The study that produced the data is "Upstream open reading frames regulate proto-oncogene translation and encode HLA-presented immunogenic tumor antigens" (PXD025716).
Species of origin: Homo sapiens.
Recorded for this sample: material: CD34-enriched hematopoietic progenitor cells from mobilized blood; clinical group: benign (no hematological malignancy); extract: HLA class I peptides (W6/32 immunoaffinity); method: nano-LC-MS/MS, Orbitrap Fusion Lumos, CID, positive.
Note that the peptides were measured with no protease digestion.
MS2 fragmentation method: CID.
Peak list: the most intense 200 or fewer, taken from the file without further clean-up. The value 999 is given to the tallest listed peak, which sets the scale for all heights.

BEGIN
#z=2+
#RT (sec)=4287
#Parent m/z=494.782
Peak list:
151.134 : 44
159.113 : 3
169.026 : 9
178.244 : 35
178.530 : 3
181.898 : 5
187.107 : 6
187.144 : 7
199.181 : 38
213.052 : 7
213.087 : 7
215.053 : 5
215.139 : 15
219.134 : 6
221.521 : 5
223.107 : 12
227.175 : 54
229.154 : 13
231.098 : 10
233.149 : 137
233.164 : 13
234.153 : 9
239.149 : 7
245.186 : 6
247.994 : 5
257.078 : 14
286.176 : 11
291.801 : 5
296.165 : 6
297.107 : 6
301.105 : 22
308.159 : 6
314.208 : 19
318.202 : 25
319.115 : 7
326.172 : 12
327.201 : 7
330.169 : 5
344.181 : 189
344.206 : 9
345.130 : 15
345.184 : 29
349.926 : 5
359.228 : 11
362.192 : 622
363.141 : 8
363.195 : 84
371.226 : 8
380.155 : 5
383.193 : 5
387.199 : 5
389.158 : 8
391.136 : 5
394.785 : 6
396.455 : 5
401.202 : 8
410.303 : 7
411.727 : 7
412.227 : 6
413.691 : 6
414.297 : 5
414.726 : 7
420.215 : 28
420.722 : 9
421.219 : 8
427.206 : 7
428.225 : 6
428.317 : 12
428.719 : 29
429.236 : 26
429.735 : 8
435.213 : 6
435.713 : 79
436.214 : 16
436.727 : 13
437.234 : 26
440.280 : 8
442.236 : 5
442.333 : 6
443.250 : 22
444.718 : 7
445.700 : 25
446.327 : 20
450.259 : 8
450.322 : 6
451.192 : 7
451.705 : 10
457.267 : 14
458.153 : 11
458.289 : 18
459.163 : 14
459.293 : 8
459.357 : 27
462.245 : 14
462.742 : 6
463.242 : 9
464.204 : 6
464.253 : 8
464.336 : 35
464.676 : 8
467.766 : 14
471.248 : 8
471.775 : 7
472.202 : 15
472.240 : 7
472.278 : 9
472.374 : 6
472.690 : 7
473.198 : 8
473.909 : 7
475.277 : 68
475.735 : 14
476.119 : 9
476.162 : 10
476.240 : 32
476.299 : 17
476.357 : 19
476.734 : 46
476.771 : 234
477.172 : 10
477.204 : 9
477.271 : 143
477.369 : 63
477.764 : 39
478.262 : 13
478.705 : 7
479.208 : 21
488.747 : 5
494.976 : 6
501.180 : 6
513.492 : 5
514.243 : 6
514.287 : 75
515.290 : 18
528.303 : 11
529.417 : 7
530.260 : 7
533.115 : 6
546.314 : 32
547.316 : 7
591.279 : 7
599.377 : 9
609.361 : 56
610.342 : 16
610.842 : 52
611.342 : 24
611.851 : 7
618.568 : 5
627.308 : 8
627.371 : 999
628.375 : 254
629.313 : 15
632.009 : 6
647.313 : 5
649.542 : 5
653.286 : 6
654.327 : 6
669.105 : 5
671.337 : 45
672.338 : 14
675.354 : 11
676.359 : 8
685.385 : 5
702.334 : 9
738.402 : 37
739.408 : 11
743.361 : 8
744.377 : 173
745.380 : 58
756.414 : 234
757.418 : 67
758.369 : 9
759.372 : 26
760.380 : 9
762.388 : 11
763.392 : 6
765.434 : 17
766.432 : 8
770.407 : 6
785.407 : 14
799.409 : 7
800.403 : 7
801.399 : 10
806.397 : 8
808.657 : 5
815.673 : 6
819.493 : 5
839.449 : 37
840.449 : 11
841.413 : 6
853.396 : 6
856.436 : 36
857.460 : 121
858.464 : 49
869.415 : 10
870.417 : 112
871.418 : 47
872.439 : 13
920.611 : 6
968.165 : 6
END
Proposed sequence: ILSEALETL
Match confidence: very strong, 99%
Other possibilities: n/a
Modified residues: none | Intensity explained: 60% | Cleavages seen: 7 of 8 | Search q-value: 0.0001 | From protein: Oxysterol-binding protein-related protein 1 (OSBPL1A, Q9BXW6) | Order not fixed by the main ion series: none
Fragment assignments: 199.181 = a(2) | 213.087 = internal ET-18 | 215.139 = y(2)-18 | 227.175 = b(2) | 231.098 = internal ET | 233.149 = y(2) | 234.153 = y(2) iso1 | 314.208 = b(3) | 344.181 = y(3)-18 | 345.184 = y(3)-18 iso1 | 362.192 = y(3) | 363.195 = y(3) iso1 | 401.202 = internal LSEA | 443.250 = b(4) | 457.267 = y(4)-18 | 475.277 = y(4) | 514.287 = b(5) | 515.290 = b(5) iso1 | 528.303 = y(5)-18 | 546.314 = y(5) | 547.316 = y(5) iso1 | 599.377 = a(6) | 609.361 = b(6)-18 | 627.371 = b(6) | 628.375 = b(6) iso1 | 675.354 = y(6) | 676.359 = y(6) iso1 | 738.402 = b(7)-18 | 739.408 = b(7)-18 iso1 | 744.377 = y(7)-18 | 745.380 = y(7)-18 iso1 | 756.414 = b(7) | 757.418 = b(7) iso1 | 762.388 = y(7) | 763.392 = y(7) iso1 | 839.449 = b(8)-18 | 840.449 = b(8)-18 iso1 | 857.460 = b(8) | 858.464 = b(8) iso1